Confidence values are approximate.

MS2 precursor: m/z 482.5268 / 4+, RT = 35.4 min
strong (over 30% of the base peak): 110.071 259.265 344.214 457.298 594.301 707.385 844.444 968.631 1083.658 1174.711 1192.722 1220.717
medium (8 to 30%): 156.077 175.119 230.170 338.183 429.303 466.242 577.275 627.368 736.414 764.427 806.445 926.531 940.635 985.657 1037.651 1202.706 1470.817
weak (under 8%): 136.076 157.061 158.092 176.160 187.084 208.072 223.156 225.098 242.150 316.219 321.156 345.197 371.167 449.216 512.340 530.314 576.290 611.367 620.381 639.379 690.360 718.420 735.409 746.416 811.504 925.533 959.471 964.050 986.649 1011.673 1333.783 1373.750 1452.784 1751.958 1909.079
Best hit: (tmt)-NIPGK(tmt)N(deam)HLQQYR
Reliability: firm, 99%
Other possibilities: none close
PTMs: a TMT 6/10/11-plex tag on the N-terminus, a TMT 6/10/11-plex tag on K5 and deamidation on N6; Theoretical neutral mass: 1926.0841 Da; Mass error: -3.1 ppm; Cleavages seen: 11 of 11; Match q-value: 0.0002; From protein: Spore photoproduct lyase (splB, P37956); Location: 47-58; Residues whose order the peaks leave open: none
Explained peaks: 175.119 [y1] | 338.183 [y2] | 466.242 [y3] | 594.301 [y4] | 707.385 [y5] | 844.444 [y6] | 959.471 [y7] | 1373.750 [y9] | 344.214 [b1] | 457.298 [b2] | 611.367 [b4] | 968.631 [b5] | 1083.658 [b6] | 1220.717 [b7] | 158.092 [y1-NH3] | 321.156 [y2-NH3] | 449.216 [y3-NH3] | 576.290 [y4-H2O] | 577.275 [y4-NH3] | 690.360 [y5-NH3] | 1202.706 [b7-H2O] | 316.219 [a1] | 429.303 [a2] | 940.635 [a5] | 1192.722 [a7] | 964.050 [parent++] | 242.150 [int LQ] | 512.340 [int PGK(tmt)] | 530.314 [int GK(tmt)N(deam)] | 627.368 [int PGK(tmt)N(deam)] | 764.427 [int PGK(tmt)N(deam)H] | 110.071 [H immonium] | 136.076 [Y immonium] | 230.170 [tag ion]

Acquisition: The sample was taken from Bacillus subtilis PY79. Recorded for this sample: strain: PY79; material: mature spores; extract: high pH reversed-phase peptide fraction; fraction: 5. Digestion protease: trypsin. Instrument: Orbitrap Fusion.